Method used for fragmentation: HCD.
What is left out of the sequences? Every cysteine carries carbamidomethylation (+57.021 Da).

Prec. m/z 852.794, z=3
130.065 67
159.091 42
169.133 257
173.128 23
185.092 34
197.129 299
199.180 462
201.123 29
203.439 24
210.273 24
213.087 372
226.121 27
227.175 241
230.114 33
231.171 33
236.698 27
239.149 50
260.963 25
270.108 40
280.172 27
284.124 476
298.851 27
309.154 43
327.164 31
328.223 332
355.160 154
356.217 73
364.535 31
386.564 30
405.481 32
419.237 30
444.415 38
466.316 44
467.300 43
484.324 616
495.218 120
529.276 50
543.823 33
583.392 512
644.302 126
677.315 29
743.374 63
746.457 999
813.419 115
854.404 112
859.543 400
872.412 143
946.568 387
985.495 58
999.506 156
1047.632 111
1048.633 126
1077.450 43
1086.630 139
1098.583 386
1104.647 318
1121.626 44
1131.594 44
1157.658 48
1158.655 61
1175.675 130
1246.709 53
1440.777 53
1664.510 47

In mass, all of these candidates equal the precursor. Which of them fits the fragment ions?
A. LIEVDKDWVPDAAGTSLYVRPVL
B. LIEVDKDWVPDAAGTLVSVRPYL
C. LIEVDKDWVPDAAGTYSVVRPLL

Select A (LIEVDKDWVPDAAGTSLYVRPVL). Number of matched b and y ions: 15 for A, 10 for B and 9 for C.

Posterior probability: 0.99
Peak annotations: [(159.091, "immonium W"), (169.133, "int. VP-CO"), (173.128, "int. SL-CO"), (185.092, "int. PD-CO"), (197.129, "int. VP"), (199.180, "a2"), (201.123, "int. SL"), (213.087, "int. PD"), (227.175, "b2"), (230.114, "int. AGT"), (231.171, "y2"), (284.124, "int. PDA"), (328.223, "y3"), (355.160, "int. PDAA"), (356.217, "b3"), (419.237, "int. YVR"), (466.316, "y4-H2O"), (467.300, "y4-NH3"), (484.324, "y4"), (529.276, "int. KDWV"), (543.823, "y10-H2O++"), (583.392, "y5"), (746.457, "y6"), (859.543, "y7"), (946.568, "y8"), (999.506, "b8"), (1047.632, "y9"), (1048.633, "y9 M+1"), (1086.630, "y10-H2O"), (1098.583, "b9"), (1104.647, "y10"), (1157.658, "y11-H2O"), (1158.655, "y11-NH3"), (1175.675, "y11"), (1246.709, "y12"), (1440.777, "y14-H2O")]